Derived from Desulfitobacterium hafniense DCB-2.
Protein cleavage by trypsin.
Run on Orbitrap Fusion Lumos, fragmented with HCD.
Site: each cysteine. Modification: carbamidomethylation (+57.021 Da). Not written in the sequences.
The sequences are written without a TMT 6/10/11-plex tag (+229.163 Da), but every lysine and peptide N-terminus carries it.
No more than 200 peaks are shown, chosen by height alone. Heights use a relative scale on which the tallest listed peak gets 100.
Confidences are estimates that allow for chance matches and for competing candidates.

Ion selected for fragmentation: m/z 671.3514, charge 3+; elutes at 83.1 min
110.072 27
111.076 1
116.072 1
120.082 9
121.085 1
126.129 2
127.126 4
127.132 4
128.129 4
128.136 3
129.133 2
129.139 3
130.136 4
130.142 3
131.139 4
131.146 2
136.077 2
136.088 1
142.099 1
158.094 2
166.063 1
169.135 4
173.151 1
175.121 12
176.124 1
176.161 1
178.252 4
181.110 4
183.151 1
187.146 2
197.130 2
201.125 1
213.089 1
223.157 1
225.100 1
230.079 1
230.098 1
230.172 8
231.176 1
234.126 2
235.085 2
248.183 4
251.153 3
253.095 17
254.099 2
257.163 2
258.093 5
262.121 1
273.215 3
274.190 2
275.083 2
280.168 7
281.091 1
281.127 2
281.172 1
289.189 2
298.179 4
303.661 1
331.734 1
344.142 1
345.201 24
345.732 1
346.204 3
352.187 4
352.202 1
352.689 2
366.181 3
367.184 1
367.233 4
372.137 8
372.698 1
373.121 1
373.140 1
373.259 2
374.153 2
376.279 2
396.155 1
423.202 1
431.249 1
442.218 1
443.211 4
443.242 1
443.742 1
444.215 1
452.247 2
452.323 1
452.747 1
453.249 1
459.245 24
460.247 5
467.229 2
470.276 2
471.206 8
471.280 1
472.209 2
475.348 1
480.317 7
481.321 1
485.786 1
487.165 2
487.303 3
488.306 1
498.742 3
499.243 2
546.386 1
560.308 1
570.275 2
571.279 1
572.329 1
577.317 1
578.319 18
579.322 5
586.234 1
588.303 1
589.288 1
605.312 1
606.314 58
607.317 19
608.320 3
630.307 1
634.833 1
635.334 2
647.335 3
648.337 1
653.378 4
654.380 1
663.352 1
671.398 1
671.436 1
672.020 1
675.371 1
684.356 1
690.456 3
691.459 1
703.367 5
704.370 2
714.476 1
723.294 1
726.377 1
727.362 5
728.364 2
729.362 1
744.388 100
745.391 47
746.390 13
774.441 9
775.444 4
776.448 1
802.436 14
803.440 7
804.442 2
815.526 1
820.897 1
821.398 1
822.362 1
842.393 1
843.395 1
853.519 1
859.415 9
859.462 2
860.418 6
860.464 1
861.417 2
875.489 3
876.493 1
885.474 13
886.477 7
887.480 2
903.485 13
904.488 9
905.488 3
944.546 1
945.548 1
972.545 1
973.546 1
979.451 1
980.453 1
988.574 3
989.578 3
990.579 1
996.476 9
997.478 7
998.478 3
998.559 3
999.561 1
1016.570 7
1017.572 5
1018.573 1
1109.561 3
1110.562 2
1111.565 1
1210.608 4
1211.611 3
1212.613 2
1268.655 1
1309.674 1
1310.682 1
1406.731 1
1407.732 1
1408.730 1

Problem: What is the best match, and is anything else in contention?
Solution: N(deam)NFPVTLHDPCNVVR
Estimated probability: 0.98

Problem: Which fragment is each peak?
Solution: 110.072 Imm-H, 111.076 Imm-H iso1, 120.082 Imm-F, 121.085 Imm-F iso1, 126.129 tag reporter, 127.126 tag reporter, 127.132 tag reporter, 128.129 tag reporter, 128.136 tag reporter, 129.133 tag reporter, 129.139 tag reporter, 130.136 tag reporter, 130.142 tag reporter, 131.139 tag reporter, 131.146 tag reporter, 158.094 y1-NH3, 169.135 internal PV-CO, 175.121 y1, 176.124 y1 iso1, 197.130 internal PV, 201.125 internal VT, 213.089 internal DP, 223.157 internal LH-CO, 225.100 internal HD-CO, 230.098 internal PC-CO, 230.172 whole tag, 231.176 whole tag iso1, 234.126 internal NF-CO, 251.153 internal LH, 253.095 internal HD, 254.099 internal HD iso1, 257.163 y2-NH3, 258.093 internal PC, 262.121 internal NF, 274.190 y2, 275.083 internal CN, 280.168 internal PVT-H2O, 281.172 internal PVT-H2O iso1, 298.179 internal PVT, 345.201 b1, 346.204 b1 iso1, 352.202 internal TLH, 366.181 internal LHD, 367.184 internal LHD iso1, 372.137 internal PCN, 372.698 y6 2+, 373.121 internal DPC, 373.140 internal PCN iso1, 373.259 y3, 374.153 internal CNV, 431.249 a2, 442.218 b2-NH3, 459.245 b2, 460.247 b2 iso1, 467.229 internal TLHD, 470.276 y4-NH3, 471.206 internal PCNV, 471.280 y4-NH3 iso1, 472.209 internal PCNV iso1, 487.165 internal DPCN, 487.303 y4, 488.306 y4 iso1, 498.742 y8 2+, 499.243 y8 2+ iso1, 570.275 internal PCNVV, 571.279 internal PCNVV iso1, 577.317 b8 2+, 578.319 a3, 579.322 a3 iso1, 588.303 b3-H2O, 589.288 b3-NH3, 606.314 b3, 607.317 b3 iso1, 608.320 b3 iso2, 630.307 y5-NH3, 634.833 b9 2+, 635.334 b9 2+ iso1, 647.335 y5, 648.337 y5 iso1, 663.352 internal PVTLHD, 675.371 a4, 703.367 b4, 704.370 b4 iso1, 727.362 y6-NH3, 728.364 y6-NH3 iso1, 729.362 y6-NH3 iso2, 744.388 y6, 745.391 y6 iso1, 746.390 y6 iso2, 774.441 a5, 775.444 a5 iso1, 776.448 a5 iso2, 802.436 b5, 803.440 b5 iso1, 804.442 b5 iso2, 842.393 y7-NH3, 843.395 y7-NH3 iso1, 859.415 y7, 860.418 y7 iso1, 861.417 y7 iso2, 875.489 a6, 876.493 a6 iso1, 885.474 b6-H2O, 886.477 b6-H2O iso1, 887.480 b6-H2O iso2, 903.485 b6, 904.488 b6 iso1, 905.488 b6 iso2, 979.451 y8-NH3, 980.453 y8-NH3 iso1, 988.574 a7, 989.578 a7 iso1, 990.579 a7 iso2, 996.476 y8, 997.478 y8 iso1, 998.478 y8 iso2, 998.559 b7-H2O, 999.561 b7-H2O iso1, 1016.570 b7, 1017.572 b7 iso1, 1018.573 b7 iso2, 1109.561 y9, 1110.562 y9 iso1, 1111.565 y9 iso2, 1210.608 y10, 1211.611 y10 iso1, 1212.613 y10 iso2, 1268.655 b9, 1309.674 y11, 1406.731 y12, 1407.732 y12 iso1, 1408.730 y12 iso2

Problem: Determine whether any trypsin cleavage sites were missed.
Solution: Zero missed sites.

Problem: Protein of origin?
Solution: 4Fe-4S ferredoxin (Dhaf_0249, B8G0P8), residues 391 to 405.

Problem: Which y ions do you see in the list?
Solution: y1, y2, y3, y4, y5, y6, y7, y8, y9, y10, y11 and y12.